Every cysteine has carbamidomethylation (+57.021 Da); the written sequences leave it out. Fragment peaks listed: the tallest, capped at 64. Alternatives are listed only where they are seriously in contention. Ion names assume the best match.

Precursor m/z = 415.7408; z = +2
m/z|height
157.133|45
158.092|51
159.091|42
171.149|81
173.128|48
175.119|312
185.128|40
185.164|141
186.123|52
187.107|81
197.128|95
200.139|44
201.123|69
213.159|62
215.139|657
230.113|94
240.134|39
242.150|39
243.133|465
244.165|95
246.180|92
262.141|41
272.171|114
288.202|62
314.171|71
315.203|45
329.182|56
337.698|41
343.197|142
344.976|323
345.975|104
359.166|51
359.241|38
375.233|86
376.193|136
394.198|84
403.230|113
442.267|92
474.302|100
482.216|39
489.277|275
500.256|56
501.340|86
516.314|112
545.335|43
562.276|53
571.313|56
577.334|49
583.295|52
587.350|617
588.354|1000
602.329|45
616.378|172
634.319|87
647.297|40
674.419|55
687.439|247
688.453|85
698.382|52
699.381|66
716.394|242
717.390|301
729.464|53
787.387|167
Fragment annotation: a2 at 215.139; b2 at 243.133; y1 at 175.119; y6 at 717.390; y4 at 489.277; VL-CO internal at 185.164; y3 at 376.193; LS internal at 201.123; y6-H2O at 699.381; VL internal at 213.159; y5-NH3 at 571.313; y1-NH3 at 158.092; y3-NH3 at 359.166; LS-CO internal at 173.128
First choice: LEVLSNR
Confidence: 99%
Modifications: none
Precursor mass error: +1.5 ppm
Cleavages seen: 5 of 6
Protein match: Rubisco accumulation factor 2, chloroplastic-like (LOC104216542, A0A1U7VEY2)
Neutral mass: 829.467 Da
Residues the ladder does not order: S5-N6
Further peaks fit a co-eluting peptide: AAVSAALVK, charge 2, m/z 415.26; its peaks: b3 at 242.150; y2 at 246.180; b4 at 329.182; y5 at 501.340; y7 at 687.439

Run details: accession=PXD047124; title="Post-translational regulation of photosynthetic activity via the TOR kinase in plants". Taxonomy: Nicotiana benthamiana. Sample conditions: material: leaf; treatment: biotin labelling; time: 2 h; extract: streptavidin enrichment of biotinylated proteins. Proteins were proteolysed with trypsin. MS2 spectra: HCD, acquired on Q Exactive.